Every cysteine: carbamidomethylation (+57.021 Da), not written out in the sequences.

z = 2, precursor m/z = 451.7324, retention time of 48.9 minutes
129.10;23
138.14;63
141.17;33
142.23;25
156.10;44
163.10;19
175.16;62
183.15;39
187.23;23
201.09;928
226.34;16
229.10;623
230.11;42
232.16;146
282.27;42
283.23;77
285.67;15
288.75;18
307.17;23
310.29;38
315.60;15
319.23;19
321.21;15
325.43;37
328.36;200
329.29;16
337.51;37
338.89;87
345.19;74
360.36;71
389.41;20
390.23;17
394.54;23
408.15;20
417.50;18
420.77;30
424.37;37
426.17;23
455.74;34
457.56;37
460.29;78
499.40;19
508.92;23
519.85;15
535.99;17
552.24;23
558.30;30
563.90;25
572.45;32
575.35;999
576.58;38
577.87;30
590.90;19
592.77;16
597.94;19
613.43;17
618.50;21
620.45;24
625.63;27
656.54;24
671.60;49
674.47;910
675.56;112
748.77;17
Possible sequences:
- DLVDDIGR | 0.98
Formula: C37H63N11O15; Monoisotopic mass: 901.4505 Da; Cleavages seen: 6 of 7; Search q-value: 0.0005
Explained peaks: 175.16 [y1] | 201.09 [a2] | 229.10 [b2] | 232.16 [y2] | 310.29 [b3-H2O] | 328.36 [b3] | 345.19 [y3] | 460.29 [y4] | 575.35 [y5] | 674.47 [y6] | 675.56 [y6+i]

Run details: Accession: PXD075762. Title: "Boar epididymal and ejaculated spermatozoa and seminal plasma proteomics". Source organism: Sus scrofa domesticus. The proteins had been digested by trypsin. Run on LTQ Orbitrap Velos, fragmented with CID. Fragment masses are of low resolution, good to about 0.5 m/z.